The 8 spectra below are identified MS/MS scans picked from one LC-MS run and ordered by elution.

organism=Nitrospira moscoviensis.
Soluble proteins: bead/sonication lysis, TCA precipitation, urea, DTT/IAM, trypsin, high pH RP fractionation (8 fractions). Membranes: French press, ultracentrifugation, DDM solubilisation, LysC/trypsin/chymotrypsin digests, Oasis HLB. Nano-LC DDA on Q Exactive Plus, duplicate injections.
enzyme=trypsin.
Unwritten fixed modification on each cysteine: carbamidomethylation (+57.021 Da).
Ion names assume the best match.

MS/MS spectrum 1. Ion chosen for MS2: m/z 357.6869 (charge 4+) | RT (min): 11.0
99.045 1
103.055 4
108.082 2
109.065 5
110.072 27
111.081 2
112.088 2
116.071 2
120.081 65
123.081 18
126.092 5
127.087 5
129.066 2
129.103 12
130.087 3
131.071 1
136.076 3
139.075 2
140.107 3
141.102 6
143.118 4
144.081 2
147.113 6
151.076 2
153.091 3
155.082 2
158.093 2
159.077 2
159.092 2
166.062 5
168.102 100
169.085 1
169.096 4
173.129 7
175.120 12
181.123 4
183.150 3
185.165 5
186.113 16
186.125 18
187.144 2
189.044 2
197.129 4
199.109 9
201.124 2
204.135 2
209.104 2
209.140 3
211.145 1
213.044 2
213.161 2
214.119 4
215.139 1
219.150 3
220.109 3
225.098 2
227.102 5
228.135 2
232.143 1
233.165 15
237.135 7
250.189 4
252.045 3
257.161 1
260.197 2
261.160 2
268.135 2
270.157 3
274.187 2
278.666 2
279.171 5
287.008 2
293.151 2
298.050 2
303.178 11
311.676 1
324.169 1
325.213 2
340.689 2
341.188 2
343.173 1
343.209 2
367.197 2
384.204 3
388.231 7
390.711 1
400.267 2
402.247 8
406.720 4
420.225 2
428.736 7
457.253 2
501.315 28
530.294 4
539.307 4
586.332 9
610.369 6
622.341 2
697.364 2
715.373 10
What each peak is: 175.12 y1+ +R, 232.14 y2+ +G, 303.18 y3+ +A, 402.25 y4+ +V, 539.31 y5+ +H, 270.16 y5++, 384.20 b3+ +FVH, 158.09 y1-NH3+, 622.34 y6-CH4SO+, 219.15 a2+, 228.14 int. VAG, 324.17 int. VHS, 110.07 immonium H, 112.09 immonium R-NH3, 120.08 immonium F
Suggested sequence: FVHSLGTM[Oxidation]HVAGR, high
Mods: oxidation on M8; Precursor error: +3.2 ppm; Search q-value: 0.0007; Observed mass: 1426.718 Da

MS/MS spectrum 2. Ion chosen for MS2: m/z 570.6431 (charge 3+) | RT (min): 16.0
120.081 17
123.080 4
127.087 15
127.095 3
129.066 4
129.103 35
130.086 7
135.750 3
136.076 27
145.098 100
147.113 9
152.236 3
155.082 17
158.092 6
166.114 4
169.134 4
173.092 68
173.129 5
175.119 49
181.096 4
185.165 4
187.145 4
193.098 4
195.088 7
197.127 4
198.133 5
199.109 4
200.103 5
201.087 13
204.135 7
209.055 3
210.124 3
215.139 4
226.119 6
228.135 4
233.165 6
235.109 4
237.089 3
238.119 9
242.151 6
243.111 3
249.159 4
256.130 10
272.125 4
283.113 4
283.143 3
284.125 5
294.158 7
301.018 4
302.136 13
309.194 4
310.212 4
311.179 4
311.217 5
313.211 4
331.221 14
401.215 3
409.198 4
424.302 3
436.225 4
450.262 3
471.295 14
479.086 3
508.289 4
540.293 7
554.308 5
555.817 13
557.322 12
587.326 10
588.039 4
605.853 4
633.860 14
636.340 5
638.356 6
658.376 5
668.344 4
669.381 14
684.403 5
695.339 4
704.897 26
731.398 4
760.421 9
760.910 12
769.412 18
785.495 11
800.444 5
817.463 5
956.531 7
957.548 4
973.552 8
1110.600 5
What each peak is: 175.12 y1+ +R, 331.22 y2+ +R, 166.11 y2++, 557.32 y4+ +PE, 817.46 y6+ +FI, 973.55 y8+ +GV, 1110.60 y9+ +H, 555.82 y9++, 633.86 y11++ +GV, 669.38 y12++ +A, 704.90 y13++ +A, 769.41 y14++ +E, 173.09 b2+ +TA, 302.14 b3+ +E, 158.09 y1-NH3+, 313.21 y2-H2O+, 540.29 y4-NH3+, 800.44 y6-NH3+, 450.26 y7-NH3++, 956.53 y8-NH3+, 760.42 y14-H2O++, 760.91 y14-NH3++, 155.08 b2-H2O+, 284.13 b3-H2O+, 145.10 a2+, 129.07 int. AG, 195.09 int. HG, 200.10 int. AAG, 201.09 int. AE, 228.14 int. AGV, 272.13 int. AEA, 294.16 int. GVH, 120.08 immonium F
Suggested sequence: TAEAAGVHGVFIPERR, high
Mods: none; Precursor error: +3.8 ppm; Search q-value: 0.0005; Observed mass: 1708.907 Da

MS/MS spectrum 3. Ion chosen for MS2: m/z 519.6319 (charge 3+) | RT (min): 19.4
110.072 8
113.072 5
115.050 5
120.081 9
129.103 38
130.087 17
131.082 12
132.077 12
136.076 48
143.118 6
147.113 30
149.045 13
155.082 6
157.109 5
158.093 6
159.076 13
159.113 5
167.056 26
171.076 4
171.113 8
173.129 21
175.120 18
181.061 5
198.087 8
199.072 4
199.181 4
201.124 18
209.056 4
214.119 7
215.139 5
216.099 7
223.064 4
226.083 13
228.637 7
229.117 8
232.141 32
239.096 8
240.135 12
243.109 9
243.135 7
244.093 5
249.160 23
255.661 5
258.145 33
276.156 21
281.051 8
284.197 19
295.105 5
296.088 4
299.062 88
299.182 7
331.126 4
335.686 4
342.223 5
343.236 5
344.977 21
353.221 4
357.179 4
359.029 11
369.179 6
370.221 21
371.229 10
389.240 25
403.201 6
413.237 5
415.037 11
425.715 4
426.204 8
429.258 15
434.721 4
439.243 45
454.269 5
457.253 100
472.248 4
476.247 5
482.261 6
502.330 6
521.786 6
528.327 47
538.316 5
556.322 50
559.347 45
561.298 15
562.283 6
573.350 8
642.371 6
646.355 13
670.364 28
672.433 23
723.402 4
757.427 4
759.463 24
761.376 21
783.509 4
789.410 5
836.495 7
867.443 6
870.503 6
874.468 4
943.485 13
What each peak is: 147.11 y1+ +K, 276.16 y2+ +E, 389.24 y3+ +L, 559.35 y5+ +GL, 672.43 y6+ +L, 759.46 y7+ +S, 299.18 b3+ +RAA, 370.22 b4+ +A, 457.25 b5+ +S, 556.32 b6+ +V, 670.36 b7+ +N, 335.69 b7++, 129.10 y1-H2O+, 130.09 y1-NH3+, 258.15 y2-H2O+, 371.23 y3-H2O+, 870.50 y8-NH3+, 439.24 b5-H2O+, 538.32 b6-H2O+, 867.44 b9-H2O+, 434.72 b9-NH3++, 342.22 a4+, 429.26 a5+, 528.33 a6+, 642.37 a7+, 214.12 int. AAA, 284.20 int. LGL, 413.24 int. GLLE
Suggested sequence: RAAASVNQSLGLLEK, high
Mods: none; Precursor error: +3.6 ppm; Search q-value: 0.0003; Observed mass: 1555.874 Da

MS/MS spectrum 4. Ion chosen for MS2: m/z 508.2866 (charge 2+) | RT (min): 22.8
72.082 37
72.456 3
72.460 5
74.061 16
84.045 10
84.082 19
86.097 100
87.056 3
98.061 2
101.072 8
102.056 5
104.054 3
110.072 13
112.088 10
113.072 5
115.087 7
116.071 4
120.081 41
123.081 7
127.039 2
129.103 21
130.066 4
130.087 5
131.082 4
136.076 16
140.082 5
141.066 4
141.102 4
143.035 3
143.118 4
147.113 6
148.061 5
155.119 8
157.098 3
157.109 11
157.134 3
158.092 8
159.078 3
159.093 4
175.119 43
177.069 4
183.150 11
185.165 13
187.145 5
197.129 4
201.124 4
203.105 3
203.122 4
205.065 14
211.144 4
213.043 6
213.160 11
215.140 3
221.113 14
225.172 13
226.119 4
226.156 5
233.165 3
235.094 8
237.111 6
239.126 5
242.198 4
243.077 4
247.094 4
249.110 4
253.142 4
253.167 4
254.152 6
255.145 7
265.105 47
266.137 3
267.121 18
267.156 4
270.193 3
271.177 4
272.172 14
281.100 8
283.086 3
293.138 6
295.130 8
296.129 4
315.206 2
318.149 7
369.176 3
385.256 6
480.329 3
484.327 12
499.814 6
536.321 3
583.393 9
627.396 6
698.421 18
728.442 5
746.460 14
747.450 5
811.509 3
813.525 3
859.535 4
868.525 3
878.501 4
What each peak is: 175.12 y1+ +R, 272.17 y2+ +P, 385.26 y3+ +I, 484.33 y4+ +V, 583.39 y5+ +V, 698.42 y6+ +D, 811.51 y7+ +L, 868.53 y8+ +G, 205.07 b2+ +M[Oxidation]G, 318.15 b3+ +L, 157.11 y1-H2O+, 158.09 y1-NH3+, 255.15 y2-NH3+, 141.07 b2-CH4SO+, 254.15 b3-CH4SO+, 369.18 b4-CH4SO+, 177.07 a2+, 72.08 immonium V, 86.10 immonium L/I, 104.05 immonium M, 112.09 immonium R-NH3
Suggested sequence: M[Oxidation]GLDVVIPR, high
Mods: oxidation on M1; Precursor error: +5.4 ppm; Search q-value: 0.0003; Observed mass: 1014.559 Da
Likely interfering peptide: RLPLFTLR/2 at m/z 508.33, with 270.19 b2+, 480.33 b4+, 536.32 y4+, 627.40 b5+, 728.44 b6+, 746.46 y6+

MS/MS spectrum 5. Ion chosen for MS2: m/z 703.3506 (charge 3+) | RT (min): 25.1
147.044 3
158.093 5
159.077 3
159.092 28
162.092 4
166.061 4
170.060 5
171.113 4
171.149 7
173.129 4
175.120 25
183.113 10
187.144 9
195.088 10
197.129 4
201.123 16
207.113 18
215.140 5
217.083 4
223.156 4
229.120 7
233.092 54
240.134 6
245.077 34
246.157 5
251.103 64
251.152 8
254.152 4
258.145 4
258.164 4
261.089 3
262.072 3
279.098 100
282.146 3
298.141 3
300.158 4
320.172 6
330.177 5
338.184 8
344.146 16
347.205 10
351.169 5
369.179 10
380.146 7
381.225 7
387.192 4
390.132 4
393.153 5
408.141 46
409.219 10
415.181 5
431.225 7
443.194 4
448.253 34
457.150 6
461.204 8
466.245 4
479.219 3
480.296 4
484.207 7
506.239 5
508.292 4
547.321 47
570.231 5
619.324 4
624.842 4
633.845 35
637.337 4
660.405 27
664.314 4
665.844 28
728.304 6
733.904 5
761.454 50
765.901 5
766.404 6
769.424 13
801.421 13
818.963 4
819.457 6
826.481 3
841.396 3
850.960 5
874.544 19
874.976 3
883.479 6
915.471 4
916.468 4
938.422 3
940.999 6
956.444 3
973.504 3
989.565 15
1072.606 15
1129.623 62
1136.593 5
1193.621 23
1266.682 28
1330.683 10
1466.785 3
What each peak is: 175.12 y1+ +R, 246.16 y2+ +A, 347.21 y3+ +T, 448.25 y4+ +T, 547.32 y5+ +V, 660.41 y6+ +I, 761.45 y7+ +T, 874.54 y8+ +I, 989.57 y9+ +D, 1136.59 y10+ +M[Oxidation], 1193.62 y11+ +G, 1330.68 y12+ +H, 665.84 y12++, 765.90 y14++ +SI, 801.42 y15++ +A, 850.96 y16++ +V, 915.47 y17++ +E, 279.10 b2+ +YD, 408.14 b3+ +E, 158.09 y1-NH3+, 330.18 y3-NH3+, 431.23 y4-NH3+, 1072.61 y10-CH4SO+, 1129.62 y11-CH4SO+, 1266.68 y12-CH4SO+, 633.85 y12-CH4SO++, 733.90 y14-CH4SO++, 769.42 y15-CH4SO++, 883.48 y17-CH4SO++, 261.09 b2-H2O+, 390.13 b3-H2O+, 251.10 a2+, 380.15 a3+, 159.08 int. AS, 171.11 int. VA, 173.13 int. SI-CO, 183.11 int. SI-H2O, 187.14 int. IT-CO, 195.09 int. HG, 197.13 int. IT-H2O, 201.12 int. SI, 215.14 int. IT, 217.08 int. DE-CO, 223.16 int. IH-CO, 229.12 int. EV, 240.13 int. VAS-H2O, 245.08 int. DE, 251.15 int. IH, 258.15 int. VAS, 282.15 int. EVA-H2O, 300.16 int. EVA, 320.17 int. SIH-H2O, 338.18 int. SIH, 344.15 int. DEV, 387.19 int. EVAS, 409.22 int. ASIH, 415.18 int. DEVA, 457.15 int. HGM[Oxidation]D, 766.40 y14++ 13C
Suggested sequence: YDEVASIHGM[Oxidation]DITIVTTAR, high
Mods: oxidation on M10; Precursor error: +2.1 ppm; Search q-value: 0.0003; Observed mass: 2107.030 Da

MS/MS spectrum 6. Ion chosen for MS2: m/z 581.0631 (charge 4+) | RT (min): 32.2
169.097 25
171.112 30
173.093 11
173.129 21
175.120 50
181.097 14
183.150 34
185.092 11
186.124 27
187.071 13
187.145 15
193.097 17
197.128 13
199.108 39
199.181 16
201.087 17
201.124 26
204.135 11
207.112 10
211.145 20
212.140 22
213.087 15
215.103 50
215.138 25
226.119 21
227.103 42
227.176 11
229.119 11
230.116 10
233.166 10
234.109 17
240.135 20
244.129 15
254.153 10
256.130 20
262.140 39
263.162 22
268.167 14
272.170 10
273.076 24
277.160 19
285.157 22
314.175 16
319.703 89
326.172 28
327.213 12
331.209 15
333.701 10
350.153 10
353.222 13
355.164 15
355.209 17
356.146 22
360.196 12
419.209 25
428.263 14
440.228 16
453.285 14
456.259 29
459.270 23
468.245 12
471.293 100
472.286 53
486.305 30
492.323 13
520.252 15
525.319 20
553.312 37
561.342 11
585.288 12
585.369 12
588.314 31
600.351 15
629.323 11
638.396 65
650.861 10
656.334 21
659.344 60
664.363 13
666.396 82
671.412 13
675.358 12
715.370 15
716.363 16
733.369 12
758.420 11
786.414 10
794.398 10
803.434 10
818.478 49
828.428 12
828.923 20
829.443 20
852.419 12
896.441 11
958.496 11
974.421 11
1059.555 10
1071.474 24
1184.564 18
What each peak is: 262.14 y2+ +DK, 585.37 y5+ +LPL, 650.86 y11++, 715.37 y12++ +E, 828.43 y14++ +PE, 171.11 b2+ +LG, 327.21 b3+ +R, 456.26 b4+ +E, 553.31 b5+ +P, 277.16 b5++, 666.40 b6+ +L, 333.70 b6++, 244.13 y2-H2O+, 659.34 b12-NH3++, 428.26 a4+, 525.32 a5+, 828.92 y14++ 13C
Suggested sequence: LGREPLPEEIAERMDLPLDK, fairly high
Mods: none; Precursor error: +5.9 ppm; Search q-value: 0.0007; Observed mass: 2320.223 Da

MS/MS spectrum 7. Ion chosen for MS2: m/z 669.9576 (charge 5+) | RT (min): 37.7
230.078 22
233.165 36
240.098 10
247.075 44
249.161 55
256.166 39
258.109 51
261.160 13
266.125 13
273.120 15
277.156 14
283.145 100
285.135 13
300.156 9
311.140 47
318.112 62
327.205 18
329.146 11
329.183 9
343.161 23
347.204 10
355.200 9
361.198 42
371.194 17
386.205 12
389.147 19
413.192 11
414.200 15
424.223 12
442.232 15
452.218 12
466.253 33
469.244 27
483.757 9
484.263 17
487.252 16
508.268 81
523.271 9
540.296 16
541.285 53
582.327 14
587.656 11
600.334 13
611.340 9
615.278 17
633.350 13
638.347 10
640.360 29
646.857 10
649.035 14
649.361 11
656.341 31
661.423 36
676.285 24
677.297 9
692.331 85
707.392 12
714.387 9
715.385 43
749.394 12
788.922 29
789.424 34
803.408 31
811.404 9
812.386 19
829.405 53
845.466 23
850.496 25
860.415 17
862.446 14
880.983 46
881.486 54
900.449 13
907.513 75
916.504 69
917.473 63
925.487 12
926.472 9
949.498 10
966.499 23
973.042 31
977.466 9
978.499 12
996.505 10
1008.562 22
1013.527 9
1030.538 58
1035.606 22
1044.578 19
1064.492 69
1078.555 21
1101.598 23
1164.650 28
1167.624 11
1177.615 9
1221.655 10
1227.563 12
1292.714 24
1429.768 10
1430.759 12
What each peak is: 347.20 y3+ +TAR, 484.26 y4+ +H, 541.29 y5+ +G, 640.36 y6+ +V, 850.50 y8+ +PL, 907.51 y9+ +G, 1035.61 y10+ +K, 1164.65 y11+ +E, 1292.71 y12+ +Q, 646.86 y12++, 1429.77 y13+ +H, 715.39 y13++, 788.92 y14++ +F, 845.47 y15++ +I, 880.98 y16++ +A, 587.66 y16+++, 916.50 y17++ +A, 611.34 y17+++, 973.04 y18++ +L, 649.04 y18+++, 1008.56 y19++ +A, 1101.60 y21++ +DA, 329.18 b3+ +TLN, 487.25 b5+ +SA, 600.33 b6+ +L, 829.41 b8+ +ND, 1013.53 b10+ +LA, 466.25 y4-H2O+, 523.27 y5-H2O+, 638.35 y12-NH3++, 469.24 b5-H2O+, 582.33 b6-H2O+, 811.40 b8-H2O+, 812.39 b8-NH3+, 996.51 b10-NH3+, 256.17 int. AAL, 258.11 int. DAA, 273.12 int. NSA, 300.16 int. DLA, 318.11 int. AMD, 327.21 int. AALA, 343.16 int. LND, 371.19 int. DAAL, 386.21 int. QEK, 389.15 int. AMDA, 413.19 int. FHQ, 414.20 int. ALND, 789.42 y14++ 13C, 881.49 y16++ 13C
Suggested sequence: TLNSALNDLAMDAALAAIFHQEKGPLVGHTAR, high
Mods: none; Precursor error: +6.5 ppm; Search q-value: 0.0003; Observed mass: 3344.752 Da

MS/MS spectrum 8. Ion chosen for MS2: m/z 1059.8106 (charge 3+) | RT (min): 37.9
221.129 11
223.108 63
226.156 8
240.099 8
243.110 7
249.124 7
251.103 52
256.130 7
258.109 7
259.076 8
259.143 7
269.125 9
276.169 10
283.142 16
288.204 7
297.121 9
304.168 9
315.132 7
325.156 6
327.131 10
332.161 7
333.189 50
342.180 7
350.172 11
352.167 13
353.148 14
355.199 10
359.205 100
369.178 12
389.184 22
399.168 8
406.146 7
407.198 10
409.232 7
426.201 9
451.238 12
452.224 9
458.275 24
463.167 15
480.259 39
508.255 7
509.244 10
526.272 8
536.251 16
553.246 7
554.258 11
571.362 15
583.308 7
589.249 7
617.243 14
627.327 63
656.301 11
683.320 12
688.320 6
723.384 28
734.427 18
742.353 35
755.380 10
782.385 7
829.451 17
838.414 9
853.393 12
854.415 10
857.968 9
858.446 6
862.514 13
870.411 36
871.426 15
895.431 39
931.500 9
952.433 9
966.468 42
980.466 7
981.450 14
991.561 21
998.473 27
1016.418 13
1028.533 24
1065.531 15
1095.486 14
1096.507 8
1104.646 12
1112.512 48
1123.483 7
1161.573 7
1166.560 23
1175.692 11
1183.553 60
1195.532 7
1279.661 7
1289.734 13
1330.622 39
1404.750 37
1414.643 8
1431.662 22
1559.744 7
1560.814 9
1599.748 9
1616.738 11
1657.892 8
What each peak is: 276.17 y2+ +TR, 333.19 y3+ +G, 480.26 y4+ +F, 627.33 y5+ +F, 742.35 y6+ +D, 870.41 y7+ +Q, 998.47 y8+ +Q, 1112.51 y9+ +N, 1183.55 y10+ +A, 1330.62 y11+ +F, 1431.66 y12+ +T, 1559.74 y13+ +Q, 1616.74 y14+ +G, 1414.64 y24++, 251.10 b2+ +SY, 350.17 b3+ +V, 407.20 b4+ +G, 554.26 b5+ +F, 259.14 y2-NH3+, 853.39 y7-NH3+, 980.47 y8-H2O+, 981.45 y8-NH3+, 1095.49 y9-NH3+, 1123.48 y19-H2O++, 332.16 b3-H2O+, 389.18 b4-H2O+, 536.25 b5-H2O+, 683.32 b6-H2O+, 782.39 b7-H2O+, 223.11 a2+, 221.13 int. TF-CO, 240.10 int. EQ-H2O, 243.11 int. NQ, 249.12 int. TF, 258.11 int. EQ, 297.12 int. QEG-H2O, 304.17 int. VGF, 315.13 int. QEG, 352.17 int. GFF, 451.24 int. VGFF, 508.26 int. FFVN
Suggested sequence: SYVGFFVNNM[Oxidation]EQEGQTFANQQDFFGTR, high
Mods: oxidation on M10; Precursor error: +5.2 ppm; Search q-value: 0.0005; Observed mass: 3176.410 Da